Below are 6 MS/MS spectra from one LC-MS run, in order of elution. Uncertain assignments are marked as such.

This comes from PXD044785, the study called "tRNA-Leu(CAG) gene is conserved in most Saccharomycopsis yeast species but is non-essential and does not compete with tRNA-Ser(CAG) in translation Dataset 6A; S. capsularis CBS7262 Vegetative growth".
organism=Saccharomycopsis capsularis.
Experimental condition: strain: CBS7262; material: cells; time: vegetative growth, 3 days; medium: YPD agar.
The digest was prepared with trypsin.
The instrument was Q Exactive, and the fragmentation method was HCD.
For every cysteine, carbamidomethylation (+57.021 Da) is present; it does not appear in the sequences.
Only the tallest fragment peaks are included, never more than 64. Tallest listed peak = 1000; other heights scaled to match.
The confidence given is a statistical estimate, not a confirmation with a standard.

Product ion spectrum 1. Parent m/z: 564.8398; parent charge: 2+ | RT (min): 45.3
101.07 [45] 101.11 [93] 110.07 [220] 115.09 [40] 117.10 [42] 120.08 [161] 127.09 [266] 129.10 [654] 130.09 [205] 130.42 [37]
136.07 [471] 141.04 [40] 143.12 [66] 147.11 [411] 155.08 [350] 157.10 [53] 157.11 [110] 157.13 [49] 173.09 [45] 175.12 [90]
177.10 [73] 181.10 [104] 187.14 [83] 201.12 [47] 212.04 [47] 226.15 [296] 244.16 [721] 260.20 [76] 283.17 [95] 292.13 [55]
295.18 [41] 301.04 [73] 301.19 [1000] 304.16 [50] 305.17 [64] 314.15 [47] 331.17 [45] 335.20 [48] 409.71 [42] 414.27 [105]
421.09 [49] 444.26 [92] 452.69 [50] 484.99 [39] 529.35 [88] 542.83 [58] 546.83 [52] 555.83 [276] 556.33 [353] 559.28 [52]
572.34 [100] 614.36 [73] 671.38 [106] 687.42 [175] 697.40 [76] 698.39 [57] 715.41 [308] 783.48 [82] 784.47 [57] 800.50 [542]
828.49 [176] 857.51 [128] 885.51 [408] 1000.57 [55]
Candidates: {"RSSIIGTIGPK": 0.99}
Mods: none | Elemental formula: C49H89N15O15 | Backbone bonds with an ion: 8 of 10 | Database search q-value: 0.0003 | Precursor neutral mass: 1127.665 Da
What each peak is:
101.07 [45] [none] 101.11 [93] [immonium K] 110.07 [220] [none] 115.09 [40] [none] 117.10 [42] [none] 120.08 [161] [none] 127.09 [266] [int(GP-CO)] 129.10 [654] [y1-H2O] 130.09 [205] [y1-NH3] 130.42 [37] [none]
136.07 [471] [none] 141.04 [40] [none] 143.12 [66] [none] 147.11 [411] [y1] 155.08 [350] [int(GP)] 157.10 [53] [none] 157.11 [110] [none] 157.13 [49] [none] 173.09 [45] [none] 175.12 [90] [none]
177.10 [73] [none] 181.10 [104] [none] 187.14 [83] [none] 201.12 [47] [int(SI)] 212.04 [47] [none] 226.15 [296] [y2-H2O] 244.16 [721] [y2] 260.20 [76] [none] 283.17 [95] [y3-H2O] 292.13 [55] [none]
295.18 [41] [none] 301.04 [73] [none] 301.19 [1000] [y3] 304.16 [50] [none] 305.17 [64] [none] 314.15 [47] [b3-NH3] 331.17 [45] [b3] 335.20 [48] [none] 409.71 [42] [none] 414.27 [105] [y4]
421.09 [49] [none] 444.26 [92] [b4] 452.69 [50] [none] 484.99 [39] [none] 529.35 [88] [none] 542.83 [58] [none] 546.83 [52] [none] 555.83 [276] [precursor-H2O 2+] 556.33 [353] [precursor-NH3 2+] 559.28 [52] [none]
572.34 [100] [y6] 614.36 [73] [b6] 671.38 [106] [none] 687.42 [175] [none] 697.40 [76] [b7-H2O] 698.39 [57] [none] 715.41 [308] [b7] 783.48 [82] [none] 784.47 [57] [none] 800.50 [542] [a8]
828.49 [176] [b8] 857.51 [128] [a9] 885.51 [408] [b9] 1000.57 [55] [none]

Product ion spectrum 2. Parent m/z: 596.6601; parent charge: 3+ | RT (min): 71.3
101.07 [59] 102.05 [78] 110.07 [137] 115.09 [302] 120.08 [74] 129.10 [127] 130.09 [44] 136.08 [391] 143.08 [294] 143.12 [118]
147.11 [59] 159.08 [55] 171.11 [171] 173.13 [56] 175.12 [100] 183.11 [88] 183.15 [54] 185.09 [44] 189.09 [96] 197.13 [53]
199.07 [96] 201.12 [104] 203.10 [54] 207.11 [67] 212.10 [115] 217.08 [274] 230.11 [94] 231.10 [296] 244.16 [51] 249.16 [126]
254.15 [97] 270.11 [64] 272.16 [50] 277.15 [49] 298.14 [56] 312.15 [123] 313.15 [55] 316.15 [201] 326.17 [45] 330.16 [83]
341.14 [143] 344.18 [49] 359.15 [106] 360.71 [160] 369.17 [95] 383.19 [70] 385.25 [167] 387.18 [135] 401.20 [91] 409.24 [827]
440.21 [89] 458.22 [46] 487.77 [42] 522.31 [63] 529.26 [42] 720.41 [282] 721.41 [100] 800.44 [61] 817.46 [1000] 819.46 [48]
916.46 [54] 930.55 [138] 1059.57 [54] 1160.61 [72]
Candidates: {"AASDVAITELPPTHPIR": 0.99}
Mods: none | Elemental formula: C79H130N22O25 | Backbone bonds with an ion: 8 of 16 | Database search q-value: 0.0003 | Precursor neutral mass: 1786.958 Da
What each peak is:
101.07 [59] [none] 102.05 [78] [immonium E] 110.07 [137] [immonium H] 115.09 [302] [a2] 120.08 [74] [none] 129.10 [127] [none] 130.09 [44] [none] 136.08 [391] [none] 143.08 [294] [b2] 143.12 [118] [int(VA-CO)]
147.11 [59] [none] 159.08 [55] [int(AS)] 171.11 [171] [int(VA)] 173.13 [56] [none] 175.12 [100] [y1] 183.11 [88] [none] 183.15 [54] [none] 185.09 [44] [none] 189.09 [96] [none] 197.13 [53] [none]
199.07 [96] [none] 201.12 [104] [none] 203.10 [54] [int(TE-CO)] 207.11 [67] [none] 212.10 [115] [b3-H2O] 217.08 [274] [none] 230.11 [94] [b3] 231.10 [296] [int(TE)] 244.16 [51] [none] 249.16 [126] [none]
254.15 [97] [none] 270.11 [64] [none] 272.16 [50] [none] 277.15 [49] [none] 298.14 [56] [none] 312.15 [123] [none] 313.15 [55] [none] 316.15 [201] [none] 326.17 [45] [int(ITE-H2O)] 330.16 [83] [none]
341.14 [143] [none] 344.18 [49] [int(ITE)] 359.15 [106] [none] 360.71 [160] [y6 2+] 369.17 [95] [none] 383.19 [70] [none] 385.25 [167] [y3] 387.18 [135] [none] 401.20 [91] [none] 409.24 [827] [y7 2+]
440.21 [89] [none] 458.22 [46] [none] 487.77 [42] [none] 522.31 [63] [y4] 529.26 [42] [none] 720.41 [282] [y6] 721.41 [100] [none] 800.44 [61] [y7-NH3] 817.46 [1000] [y7] 819.46 [48] [none]
916.46 [54] [none] 930.55 [138] [y8] 1059.57 [54] [none] 1160.61 [72] [none]

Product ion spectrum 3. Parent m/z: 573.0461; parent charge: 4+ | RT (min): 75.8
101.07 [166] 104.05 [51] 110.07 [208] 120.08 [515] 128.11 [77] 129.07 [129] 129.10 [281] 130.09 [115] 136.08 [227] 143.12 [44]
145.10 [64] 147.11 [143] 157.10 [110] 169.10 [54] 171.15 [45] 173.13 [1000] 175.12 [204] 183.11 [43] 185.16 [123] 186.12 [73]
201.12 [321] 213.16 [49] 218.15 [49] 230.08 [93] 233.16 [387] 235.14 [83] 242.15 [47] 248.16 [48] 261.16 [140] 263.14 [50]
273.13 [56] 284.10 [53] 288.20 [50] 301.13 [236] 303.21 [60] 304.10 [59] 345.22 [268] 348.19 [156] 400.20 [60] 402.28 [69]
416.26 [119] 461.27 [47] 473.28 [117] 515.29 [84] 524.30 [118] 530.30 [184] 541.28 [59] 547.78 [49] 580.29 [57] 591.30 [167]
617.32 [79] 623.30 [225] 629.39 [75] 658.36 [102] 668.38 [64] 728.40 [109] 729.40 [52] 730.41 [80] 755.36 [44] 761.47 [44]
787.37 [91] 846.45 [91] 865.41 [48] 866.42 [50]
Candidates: {"SIFIVGVDNVSSQQM(+15.99)HEVRK": 0.99}
Mods: oxidation on M15 | Elemental formula: C98H161N29O32S | Backbone bonds with an ion: 10 of 19 | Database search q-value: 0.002 | Precursor neutral mass: 2288.155 Da
What each peak is:
101.07 [166] [immonium Q] 104.05 [51] [immonium M] 110.07 [208] [immonium H] 120.08 [515] [immonium F] 128.11 [77] [none] 129.07 [129] [none] 129.10 [281] [y1-H2O] 130.09 [115] [y1-NH3] 136.08 [227] [none] 143.12 [44] [none]
145.10 [64] [none] 147.11 [143] [y1] 157.10 [110] [none] 169.10 [54] [none] 171.15 [45] [none] 173.13 [1000] [a2] 175.12 [204] [none] 183.11 [43] [b2-H2O] 185.16 [123] [none] 186.12 [73] [none]
201.12 [321] [b2] 213.16 [49] [none] 218.15 [49] [none] 230.08 [93] [none] 233.16 [387] [none] 235.14 [83] [none] 242.15 [47] [none] 248.16 [48] [none] 261.16 [140] [none] 263.14 [50] [none]
273.13 [56] [none] 284.10 [53] [none] 288.20 [50] [none] 301.13 [236] [none] 303.21 [60] [y2] 304.10 [59] [none] 345.22 [268] [none] 348.19 [156] [b3] 400.20 [60] [none] 402.28 [69] [y3]
416.26 [119] [none] 461.27 [47] [b4] 473.28 [117] [none] 515.29 [84] [none] 524.30 [118] [none] 530.30 [184] [none] 541.28 [59] [none] 547.78 [49] [none] 580.29 [57] [none] 591.30 [167] [y10-CH4SO 2+]
617.32 [79] [none] 623.30 [225] [y10 2+] 629.39 [75] [none] 658.36 [102] [none] 668.38 [64] [y5] 728.40 [109] [none] 729.40 [52] [none] 730.41 [80] [none] 755.36 [44] [none] 761.47 [44] [none]
787.37 [91] [y13 2+] 846.45 [91] [none] 865.41 [48] [y15 2+] 866.42 [50] [none]

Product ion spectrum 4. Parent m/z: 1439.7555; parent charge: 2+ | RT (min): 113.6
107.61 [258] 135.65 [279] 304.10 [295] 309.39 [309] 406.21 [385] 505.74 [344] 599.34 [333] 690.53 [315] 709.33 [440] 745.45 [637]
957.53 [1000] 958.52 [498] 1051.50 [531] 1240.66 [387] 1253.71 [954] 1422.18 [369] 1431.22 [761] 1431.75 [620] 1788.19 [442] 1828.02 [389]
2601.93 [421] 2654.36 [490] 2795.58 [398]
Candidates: {"GTLEGHNGWVTSLATTPAKPDLLLSGSR": 0.60, "anything else": 0.40}
Precursor neutral mass: 2877.496 Da
What each peak is:
107.61 [258] [none] 135.65 [279] [none] 304.10 [295] [none] 309.39 [309] [none] 406.21 [385] [y4] 505.74 [344] [none] 599.34 [333] [none] 690.53 [315] [none] 709.33 [440] [b7] 745.45 [637] [y7]
957.53 [1000] [y9] 958.52 [498] [none] 1051.50 [531] [b10] 1240.66 [387] [none] 1253.71 [954] [y12] 1422.18 [369] [none] 1431.22 [761] [precursor-NH3 2+] 1431.75 [620] [none] 1788.19 [442] [none] 1828.02 [389] [y18]
2601.93 [421] [none] 2654.36 [490] [none] 2795.58 [398] [none]

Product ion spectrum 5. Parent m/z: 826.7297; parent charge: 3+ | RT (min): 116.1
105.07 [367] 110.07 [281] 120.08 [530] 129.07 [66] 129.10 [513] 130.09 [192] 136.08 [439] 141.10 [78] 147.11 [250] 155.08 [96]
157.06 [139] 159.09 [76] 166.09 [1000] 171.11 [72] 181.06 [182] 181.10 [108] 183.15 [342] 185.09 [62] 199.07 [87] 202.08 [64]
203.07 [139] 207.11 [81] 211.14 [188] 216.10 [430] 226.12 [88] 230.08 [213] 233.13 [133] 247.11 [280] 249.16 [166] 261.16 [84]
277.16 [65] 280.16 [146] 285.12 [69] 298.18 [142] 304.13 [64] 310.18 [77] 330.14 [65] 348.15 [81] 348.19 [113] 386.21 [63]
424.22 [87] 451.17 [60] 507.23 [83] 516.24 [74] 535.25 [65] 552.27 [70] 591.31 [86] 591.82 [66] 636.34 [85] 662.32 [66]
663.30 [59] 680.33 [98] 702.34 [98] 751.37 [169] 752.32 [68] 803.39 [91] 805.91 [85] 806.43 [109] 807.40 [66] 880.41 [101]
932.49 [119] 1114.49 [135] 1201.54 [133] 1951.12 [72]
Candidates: {"VM(+15.99)PYSTGLTTPLSSFEAQQNYK": 0.99}
Mods: oxidation on M2 | Elemental formula: C110H168N26O37S | Backbone bonds with an ion: 13 of 21 | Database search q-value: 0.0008 | Precursor neutral mass: 2477.167 Da
What each peak is:
105.07 [367] [none] 110.07 [281] [none] 120.08 [530] [immonium F] 129.07 [66] [none] 129.10 [513] [y1-H2O] 130.09 [192] [y1-NH3] 136.08 [439] [immonium Y] 141.10 [78] [none] 147.11 [250] [y1] 155.08 [96] [none]
157.06 [139] [none] 159.09 [76] [none] 166.09 [1000] [none] 171.11 [72] [none] 181.06 [182] [none] 181.10 [108] [none] 183.15 [342] [none] 185.09 [62] [none] 199.07 [87] [none] 202.08 [64] [none]
203.07 [139] [none] 207.11 [81] [none] 211.14 [188] [none] 216.10 [430] [none] 226.12 [88] [none] 230.08 [213] [none] 233.13 [133] [none] 247.11 [280] [b2] 249.16 [166] [none] 261.16 [84] [none]
277.16 [65] [none] 280.16 [146] [b3-CH4SO] 285.12 [69] [none] 298.18 [142] [int(PLS)] 304.13 [64] [none] 310.18 [77] [y2] 330.14 [65] [int(PYS-H2O)] 348.15 [81] [int(PYS)] 348.19 [113] [none] 386.21 [63] [none]
424.22 [87] [y3] 451.17 [60] [none] 507.23 [83] [b4] 516.24 [74] [none] 535.25 [65] [y4-NH3] 552.27 [70] [y4] 591.31 [86] [none] 591.82 [66] [none] 636.34 [85] [none] 662.32 [66] [none]
663.30 [59] [y5-NH3] 680.33 [98] [y5] 702.34 [98] [none] 751.37 [169] [y6] 752.32 [68] [b7] 803.39 [91] [none] 805.91 [85] [none] 806.43 [109] [none] 807.40 [66] [y14 2+] 880.41 [101] [y7]
932.49 [119] [none] 1114.49 [135] [y9] 1201.54 [133] [y10] 1951.12 [72] [none]

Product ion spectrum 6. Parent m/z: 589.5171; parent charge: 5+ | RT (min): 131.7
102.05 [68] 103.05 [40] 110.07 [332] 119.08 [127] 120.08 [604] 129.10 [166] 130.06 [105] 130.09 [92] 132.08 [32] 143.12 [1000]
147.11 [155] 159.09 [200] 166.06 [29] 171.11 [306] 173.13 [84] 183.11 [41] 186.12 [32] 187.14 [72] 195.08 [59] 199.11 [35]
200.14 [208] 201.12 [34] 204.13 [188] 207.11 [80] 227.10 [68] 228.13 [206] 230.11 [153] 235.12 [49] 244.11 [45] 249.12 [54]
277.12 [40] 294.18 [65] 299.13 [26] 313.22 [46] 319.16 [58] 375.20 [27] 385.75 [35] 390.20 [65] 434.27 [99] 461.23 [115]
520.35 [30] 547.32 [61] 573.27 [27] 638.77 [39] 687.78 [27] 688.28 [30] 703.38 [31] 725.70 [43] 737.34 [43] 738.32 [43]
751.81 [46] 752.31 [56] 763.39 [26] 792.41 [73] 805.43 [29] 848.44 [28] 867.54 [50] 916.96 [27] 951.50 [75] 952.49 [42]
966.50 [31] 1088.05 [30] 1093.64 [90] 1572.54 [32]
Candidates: {"GLGITQSLGWVHYETHAPEPHILLFK": 0.90}
Mods: none | Elemental formula: C139H207N35O36 | Backbone bonds with an ion: 9 of 25 | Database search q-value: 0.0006 | Precursor neutral mass: 2942.549 Da
What each peak is:
102.05 [68] [immonium E] 103.05 [40] [none] 110.07 [332] [immonium H] 119.08 [127] [none] 120.08 [604] [immonium F] 129.10 [166] [y1-H2O] 130.06 [105] [none] 130.09 [92] [y1-NH3] 132.08 [32] [none] 143.12 [1000] [a2]
147.11 [155] [y1] 159.09 [200] [immonium W] 166.06 [29] [none] 171.11 [306] [b2] 173.13 [84] [int(SL-CO)] 183.11 [41] [int(SL-H2O)] 186.12 [32] [none] 187.14 [72] [none] 195.08 [59] [none] 199.11 [35] [int(PE-CO)]
200.14 [208] [a3] 201.12 [34] [int(SL)] 204.13 [188] [y3 2+] 207.11 [80] [none] 227.10 [68] [int(PE)] 228.13 [206] [b3] 230.11 [153] [int(TQ)] 235.12 [49] [int(PH)] 244.11 [45] [int(GW)] 249.12 [54] [none]
277.12 [40] [none] 294.18 [65] [y2] 299.13 [26] [none] 313.22 [46] [none] 319.16 [58] [none] 375.20 [27] [none] 385.75 [35] [y6 2+] 390.20 [65] [none] 434.27 [99] [y7 2+] 461.23 [115] [none]
520.35 [30] [y4] 547.32 [61] [y9 2+] 573.27 [27] [none] 638.77 [39] [none] 687.78 [27] [none] 688.28 [30] [none] 703.38 [31] [none] 725.70 [43] [none] 737.34 [43] [none] 738.32 [43] [none]
751.81 [46] [none] 752.31 [56] [none] 763.39 [26] [none] 792.41 [73] [none] 805.43 [29] [none] 848.44 [28] [none] 867.54 [50] [y7] 916.96 [27] [none] 951.50 [75] [none] 952.49 [42] [none]
966.50 [31] [none] 1088.05 [30] [none] 1093.64 [90] [y9] 1572.54 [32] [none]